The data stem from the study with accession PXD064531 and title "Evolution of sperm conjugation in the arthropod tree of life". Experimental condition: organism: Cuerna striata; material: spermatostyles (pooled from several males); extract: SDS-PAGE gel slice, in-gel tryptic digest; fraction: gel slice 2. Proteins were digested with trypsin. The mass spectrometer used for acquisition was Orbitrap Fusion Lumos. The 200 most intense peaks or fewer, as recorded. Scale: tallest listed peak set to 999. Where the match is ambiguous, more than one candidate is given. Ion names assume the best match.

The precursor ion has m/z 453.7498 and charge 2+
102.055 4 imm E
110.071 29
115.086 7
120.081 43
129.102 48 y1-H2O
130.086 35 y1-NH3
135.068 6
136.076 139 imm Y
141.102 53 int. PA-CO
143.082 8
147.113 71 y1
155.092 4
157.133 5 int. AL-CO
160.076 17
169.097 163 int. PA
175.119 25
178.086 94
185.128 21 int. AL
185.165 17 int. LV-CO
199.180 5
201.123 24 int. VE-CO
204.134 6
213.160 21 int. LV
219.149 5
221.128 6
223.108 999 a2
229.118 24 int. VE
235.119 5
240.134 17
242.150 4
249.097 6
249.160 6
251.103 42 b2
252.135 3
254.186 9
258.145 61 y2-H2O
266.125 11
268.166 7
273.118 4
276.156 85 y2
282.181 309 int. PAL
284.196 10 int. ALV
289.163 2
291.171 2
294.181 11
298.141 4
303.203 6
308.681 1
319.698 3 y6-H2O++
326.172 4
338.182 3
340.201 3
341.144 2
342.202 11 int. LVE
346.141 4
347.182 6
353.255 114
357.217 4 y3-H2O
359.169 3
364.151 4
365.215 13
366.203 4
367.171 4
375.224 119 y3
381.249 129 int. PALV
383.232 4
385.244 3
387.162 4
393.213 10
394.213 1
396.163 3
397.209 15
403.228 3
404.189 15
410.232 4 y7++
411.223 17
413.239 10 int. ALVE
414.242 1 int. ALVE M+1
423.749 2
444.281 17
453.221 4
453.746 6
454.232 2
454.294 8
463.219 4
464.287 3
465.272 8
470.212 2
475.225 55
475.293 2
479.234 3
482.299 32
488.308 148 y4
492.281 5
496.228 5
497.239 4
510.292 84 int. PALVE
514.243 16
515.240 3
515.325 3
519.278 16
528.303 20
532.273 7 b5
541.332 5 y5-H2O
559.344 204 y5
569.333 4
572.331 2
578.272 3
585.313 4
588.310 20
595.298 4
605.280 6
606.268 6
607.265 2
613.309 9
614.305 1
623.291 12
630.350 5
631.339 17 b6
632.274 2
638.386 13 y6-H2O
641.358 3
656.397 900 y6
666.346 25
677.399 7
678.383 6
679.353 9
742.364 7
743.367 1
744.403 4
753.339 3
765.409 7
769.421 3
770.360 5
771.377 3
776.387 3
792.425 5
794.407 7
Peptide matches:
#1 SYPALVEK, probability 99%
PTMs: none | Theoretical neutral mass: 905.4858 Da | Matched intensity: 79% | Cleavages seen: 7 of 7 | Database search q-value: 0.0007 | Neutral mass: 905.485 Da | Order not shown by the fragments: none
Another precursor seems to contribute: NLHNSGFLANDR [z=3] - y1 175.119, y3 404.189, y4 475.225, b4 479.234, y5 588.310, b6 623.291, b7 770.360